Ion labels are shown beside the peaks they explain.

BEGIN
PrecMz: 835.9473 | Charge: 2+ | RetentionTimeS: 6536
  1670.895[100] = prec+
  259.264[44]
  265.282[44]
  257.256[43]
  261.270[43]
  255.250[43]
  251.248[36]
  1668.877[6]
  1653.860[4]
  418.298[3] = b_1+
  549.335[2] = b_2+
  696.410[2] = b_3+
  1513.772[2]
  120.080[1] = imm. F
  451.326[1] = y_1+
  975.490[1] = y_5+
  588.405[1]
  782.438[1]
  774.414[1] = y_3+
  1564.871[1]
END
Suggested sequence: [TMTpro]-LMFSNC[Carbamidomethyl]YK[TMTpro]
Chance of being right: 90%
Also possible: -
Precursor error: -1.0 ppm
Explained intensity: 29%
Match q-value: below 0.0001
Precursor neutral mass: 1669.880 Da
Residues whose order the peaks leave open: S4-N5, C6-Y7

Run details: Sampled organism(s): Cricetulus griseus. Experimental condition: run type: fraction series; strain: CHO-K1 GS; material: cells; extract: tryptic peptides, high pH reversed-phase fraction; fraction: fraction 4. The protease used was trypsin. Recorded on timsTOF Pro.